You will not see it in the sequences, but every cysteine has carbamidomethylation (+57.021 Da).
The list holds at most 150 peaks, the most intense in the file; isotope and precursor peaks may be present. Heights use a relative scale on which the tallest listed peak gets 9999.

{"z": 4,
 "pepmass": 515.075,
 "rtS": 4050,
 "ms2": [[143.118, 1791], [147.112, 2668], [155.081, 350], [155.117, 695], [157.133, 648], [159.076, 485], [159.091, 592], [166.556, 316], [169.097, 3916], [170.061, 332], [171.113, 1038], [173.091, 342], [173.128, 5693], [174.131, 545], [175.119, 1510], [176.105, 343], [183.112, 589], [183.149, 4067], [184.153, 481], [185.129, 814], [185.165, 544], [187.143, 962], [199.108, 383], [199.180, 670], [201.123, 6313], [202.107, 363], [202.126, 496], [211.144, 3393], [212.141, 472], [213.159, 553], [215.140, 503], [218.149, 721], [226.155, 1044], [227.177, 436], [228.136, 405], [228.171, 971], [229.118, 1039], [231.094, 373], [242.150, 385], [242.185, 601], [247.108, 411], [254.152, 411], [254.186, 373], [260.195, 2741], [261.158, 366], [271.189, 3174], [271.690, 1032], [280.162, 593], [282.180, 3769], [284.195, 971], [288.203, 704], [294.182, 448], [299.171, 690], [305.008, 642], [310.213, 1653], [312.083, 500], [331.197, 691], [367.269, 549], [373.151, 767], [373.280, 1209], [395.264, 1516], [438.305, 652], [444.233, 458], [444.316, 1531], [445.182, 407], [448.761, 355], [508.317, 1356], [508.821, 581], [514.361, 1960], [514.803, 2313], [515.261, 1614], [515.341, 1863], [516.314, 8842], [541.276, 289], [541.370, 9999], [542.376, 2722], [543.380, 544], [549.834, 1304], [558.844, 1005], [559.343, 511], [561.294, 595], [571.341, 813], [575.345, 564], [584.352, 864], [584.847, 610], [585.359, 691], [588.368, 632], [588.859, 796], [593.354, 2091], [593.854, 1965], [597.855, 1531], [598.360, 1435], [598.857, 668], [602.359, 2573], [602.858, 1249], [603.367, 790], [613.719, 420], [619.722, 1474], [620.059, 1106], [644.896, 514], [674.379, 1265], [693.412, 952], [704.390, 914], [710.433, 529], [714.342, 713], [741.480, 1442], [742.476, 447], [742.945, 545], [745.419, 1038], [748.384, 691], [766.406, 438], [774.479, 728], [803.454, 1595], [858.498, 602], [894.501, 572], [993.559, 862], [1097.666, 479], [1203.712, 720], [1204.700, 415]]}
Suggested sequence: VTPLVKPKPPSATSIPAILK
Est. probability: 99%
Chemical formula: C97H169N23O25 | Intensity explained: 41% | Bond coverage: 11 of 19 | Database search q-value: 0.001 | Observed mass: 2056.271 Da | Residues the ladder does not order: V1-T2, P3-V5, P7-K8, P10-T13, S14-I15
Matched peaks:
147.112,y1
260.195,y2
373.280,y3
187.143,y3 2+
444.316,y4
541.370,y5
271.189,y5 2+
741.480,y7
1097.666,y11
597.855,y12 2+
710.433,y14 2+
774.479,y15 2+
619.722,y18 3+
201.123,b2
242.185,y2-H2O
588.859,y12-H2O 2+
183.112,b2-H2O
280.162,b3-H2O
693.412,b14-H2O 2+
173.128,a2
282.180,int IPA
310.213,int PLV
395.264,int IPAI
438.305,int PLVK
174.131,a2 isotope
202.126,b2 isotope
271.690,y5 2+ isotope
542.376,y5 isotope
543.380,y5 2nd isotope
598.360,y12 2+ isotope
598.857,y12 2+ 2nd isotope
620.059,y18 3+ isotope

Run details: For digestion, trypsin was used. Instrument and fragmentation method: Q Exactive HF-X, HCD.